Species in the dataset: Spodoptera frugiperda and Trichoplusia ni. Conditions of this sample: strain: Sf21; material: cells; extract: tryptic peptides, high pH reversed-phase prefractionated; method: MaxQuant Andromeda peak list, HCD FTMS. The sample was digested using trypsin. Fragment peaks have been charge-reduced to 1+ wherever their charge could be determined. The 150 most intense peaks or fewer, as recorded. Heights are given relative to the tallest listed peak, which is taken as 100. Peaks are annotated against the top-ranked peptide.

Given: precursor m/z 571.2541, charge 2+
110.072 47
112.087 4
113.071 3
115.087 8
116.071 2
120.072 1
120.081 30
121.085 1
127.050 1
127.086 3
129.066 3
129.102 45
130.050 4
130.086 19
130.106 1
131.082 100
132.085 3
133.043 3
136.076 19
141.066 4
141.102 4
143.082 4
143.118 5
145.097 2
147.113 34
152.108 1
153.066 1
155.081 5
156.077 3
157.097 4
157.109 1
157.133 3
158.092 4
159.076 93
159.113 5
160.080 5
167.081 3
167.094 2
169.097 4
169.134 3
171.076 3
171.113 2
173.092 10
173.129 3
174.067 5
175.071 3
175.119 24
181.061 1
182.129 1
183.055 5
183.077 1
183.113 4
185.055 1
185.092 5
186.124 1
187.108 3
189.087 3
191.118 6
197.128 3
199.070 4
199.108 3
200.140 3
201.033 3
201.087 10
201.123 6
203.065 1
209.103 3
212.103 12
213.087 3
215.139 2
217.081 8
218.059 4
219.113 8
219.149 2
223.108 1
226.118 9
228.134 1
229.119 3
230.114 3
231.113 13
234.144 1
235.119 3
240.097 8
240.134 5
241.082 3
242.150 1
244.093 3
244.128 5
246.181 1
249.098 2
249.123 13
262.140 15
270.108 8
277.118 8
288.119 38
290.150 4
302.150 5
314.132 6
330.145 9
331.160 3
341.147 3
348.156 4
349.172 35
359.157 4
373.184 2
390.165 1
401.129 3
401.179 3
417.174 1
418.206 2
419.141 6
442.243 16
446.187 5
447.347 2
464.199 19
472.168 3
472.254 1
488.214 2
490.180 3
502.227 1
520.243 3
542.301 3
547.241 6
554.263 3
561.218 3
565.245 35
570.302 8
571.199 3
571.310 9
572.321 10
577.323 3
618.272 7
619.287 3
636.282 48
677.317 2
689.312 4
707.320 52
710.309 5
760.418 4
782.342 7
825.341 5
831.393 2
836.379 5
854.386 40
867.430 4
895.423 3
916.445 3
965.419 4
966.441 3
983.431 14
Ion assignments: 115.087 internal AA-CO; 120.081 imm(F); 121.085 imm(F) iso1; 129.102 y1-H2O; 130.086 y1-NH3; 130.106 y1-H2O iso1; 131.082 a2; 132.085 a2 iso1; 141.066 b2-H2O; 143.082 internal AA; 145.097 internal AT-CO; 147.113 y1; 155.081 internal AT-H2O; 159.076 b2; 160.080 b2 iso1; 173.092 internal AT; 175.071 internal DS-CO; 183.077 internal AE-H2O; 185.055 internal DS-H2O; 189.087 internal TD-CO; 191.118 internal FA-CO; 199.070 internal TD-H2O; 201.087 internal AE; 203.065 internal DS; 217.081 internal TD; 219.113 internal FA; 244.128 y2-H2O; 249.123 internal EF-CO; 262.140 y2; 270.108 b3-H2O; 277.118 internal EF; 288.119 b3; 290.150 internal FAA; 330.145 internal AEF-H2O; 331.160 y3-H2O; 348.156 internal AEF; 349.172 y3; 359.157 internal AATD; 417.174 b4-H2O; 419.141 internal TDSD; 446.187 y4-H2O; 464.199 y4; 488.214 b5-H2O; 547.241 y5-H2O; 565.245 y5; 618.272 y6-H2O; 636.282 y6; 689.312 y7-H2O; 707.320 y7; 836.379 y8-H2O; 854.386 y8; 965.419 y9-H2O; 983.431 y9
Assignment: SAEFAATDSDK, probability 0.99
Modifications: none; Molecular formula: C47H72N12O21; Calculated monoisotopic mass: 1140.4935 Da; Mass error: +0.1 ppm; Explained intensity: 65%; Precursor neutral mass: 1140.494 Da